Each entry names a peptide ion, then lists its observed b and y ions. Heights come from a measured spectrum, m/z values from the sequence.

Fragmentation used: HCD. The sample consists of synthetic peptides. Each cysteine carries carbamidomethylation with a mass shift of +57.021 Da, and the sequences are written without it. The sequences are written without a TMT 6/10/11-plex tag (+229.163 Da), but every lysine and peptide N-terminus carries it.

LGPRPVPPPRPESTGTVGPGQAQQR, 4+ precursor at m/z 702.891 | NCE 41
175.12 -- 93 y1;
303.18 -- 14 y2;
327.22 -- 90 b4^2;
343.25 -- 41 b1;
375.74 -- 7 b5^2;
392.71 -- 31 y7^2;
400.28 -- 72 b2;
421.22 -- 7 y8^2;
425.28 -- 59 b6^2;
431.24 -- 24 y3;
432.94 -- 10 b10^3;
473.81 -- 21 b7^2;
502.27 -- 41 y4;
508.31 -- 10 b12^3;
522.33 -- 17 b8^2;
570.86 -- 7 b9^2;
590.01 -- 10 b15^3;
623.69 -- 28 b16^3;
630.33 -- 21 y5;
648.91 -- 10 b10^2;
653.43 -- 10 b4;
656.71 -- 14 b17^3;
675.72 -- 55 b18^3;
687.35 -- 69 y6;
727.08 -- 14 b20^3;
761.96 -- 7 b12^2;
769.76 -- 7 b21^3;
784.41 -- 59 y7;
822.77 -- 7 y24^3;
841.43 -- 100 y8;
849.55 -- 17 b6;
878.82 -- 7 b24^3;
883.45 -- 10 y17^2;
931.98 -- 28 y18^2;
935.03 -- 28 b16^2;
940.50 -- 21 y9;
980.50 -- 90 y19^2;
984.57 -- 10 b17^2;
1013.08 -- 38 b18^2;
1030.04 -- 7 y20^2;
1041.54 -- 7 y10;
1061.60 -- 3 b19^2;
1078.56 -- 55 y21^2;
1090.11 -- 10 b20^2;
1098.57 -- 14 y11;
1199.61 -- 10 y12;
1286.64 -- 10 y13;
1512.74 -- 21 y15

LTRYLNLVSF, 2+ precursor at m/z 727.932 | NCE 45
166.09 -- 45 y1;
253.12 -- 25 y2;
343.25 -- 23 b1;
438.78 -- 12 b5^2;
444.30 -- 14 b2;
495.80 -- 100 b6^2;
552.34 -- 12 b7^2;
600.40 -- 8 b3;
601.88 -- 3 b8^2;
763.47 -- 4 b4;
876.55 -- 6 b5;
990.59 -- 30 b6;
1103.68 -- 4 b7;
1112.61 -- 2 y9

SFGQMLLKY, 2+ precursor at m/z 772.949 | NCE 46
317.20 -- 41 b1;
464.27 -- 18 b2;
521.29 -- 33 b3;
539.34 -- 22 y2;
649.35 -- 100 b4;
652.42 -- 11 y3;
765.51 -- 5 y4;
780.39 -- 58 b5;
893.48 -- 24 b6;
896.55 -- 4 y5;
1006.56 -- 5 b7